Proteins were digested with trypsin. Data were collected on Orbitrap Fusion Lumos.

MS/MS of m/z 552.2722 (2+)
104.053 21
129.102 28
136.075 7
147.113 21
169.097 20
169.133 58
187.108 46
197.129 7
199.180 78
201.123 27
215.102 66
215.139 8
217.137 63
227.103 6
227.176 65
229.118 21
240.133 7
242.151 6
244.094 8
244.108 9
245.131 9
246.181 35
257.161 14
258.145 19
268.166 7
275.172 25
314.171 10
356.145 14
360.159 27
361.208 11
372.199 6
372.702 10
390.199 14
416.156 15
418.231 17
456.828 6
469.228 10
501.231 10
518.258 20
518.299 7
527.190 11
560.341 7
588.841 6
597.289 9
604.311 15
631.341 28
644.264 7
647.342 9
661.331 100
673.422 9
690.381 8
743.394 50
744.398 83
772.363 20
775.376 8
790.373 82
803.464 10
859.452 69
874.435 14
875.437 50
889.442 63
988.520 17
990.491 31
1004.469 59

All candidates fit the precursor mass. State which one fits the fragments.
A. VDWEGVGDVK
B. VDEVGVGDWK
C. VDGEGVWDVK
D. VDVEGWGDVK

(D)
Per candidate, the matched b and y ions number 7 for A, 6 for B, 6 for C and 11 for D.

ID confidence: 0.99
Assignments: 129.102: y(1)-H2O+ | 147.113: y(1)+ | 187.108: a(2)+ | 215.102: b(2)+ | 246.181: y(2)+ | 314.171: b(3)+ | 361.208: y(3)+ | 416.156: GWGD internal | 418.231: y(4)+ | 604.311: y(5)+ | 661.331: y(6)+ | 772.363: y(7)-H2O+ | 790.373: y(7)+ | 889.442: y(8)+ | 1004.469: y(9)+
Probably co-isolated: IMDILQDQK [z=2] - 245.131: b(2)+ | 275.172: y(2)+ | 360.159: b(3)+ | 390.199: y(3)+ | 518.258: y(4)+ | 631.341: y(5)+ | 859.452: y(7)+ | 990.491: y(8)+